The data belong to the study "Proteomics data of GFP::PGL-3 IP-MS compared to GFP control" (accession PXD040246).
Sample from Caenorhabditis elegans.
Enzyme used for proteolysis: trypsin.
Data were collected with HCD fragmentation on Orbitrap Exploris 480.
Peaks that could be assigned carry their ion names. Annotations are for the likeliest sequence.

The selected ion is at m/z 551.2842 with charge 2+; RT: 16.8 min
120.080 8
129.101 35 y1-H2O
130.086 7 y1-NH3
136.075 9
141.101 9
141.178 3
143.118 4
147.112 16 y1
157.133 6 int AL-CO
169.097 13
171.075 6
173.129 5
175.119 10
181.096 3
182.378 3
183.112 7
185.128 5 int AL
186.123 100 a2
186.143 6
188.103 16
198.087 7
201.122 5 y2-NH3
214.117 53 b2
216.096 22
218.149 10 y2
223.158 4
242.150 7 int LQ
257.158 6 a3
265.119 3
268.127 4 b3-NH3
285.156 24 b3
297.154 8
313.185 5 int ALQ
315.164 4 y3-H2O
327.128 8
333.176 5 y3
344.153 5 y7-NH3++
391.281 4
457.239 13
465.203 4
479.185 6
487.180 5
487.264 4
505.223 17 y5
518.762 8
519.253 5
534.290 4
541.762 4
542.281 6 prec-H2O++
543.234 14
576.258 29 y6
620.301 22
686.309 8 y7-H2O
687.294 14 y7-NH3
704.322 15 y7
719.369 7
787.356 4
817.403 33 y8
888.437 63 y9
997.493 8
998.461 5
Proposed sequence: NVALQAGDDAK
Match probability: 90%
Alternative assignments: none
Formula: C45H76N14O18; Error: +6.9 ppm; Bond coverage: 8 of 10; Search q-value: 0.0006; Source protein: Putative nudix hydrolase 6 (ndx-6, Q09297); Residues: 220-230; Taxon: Caenorhabditis elegans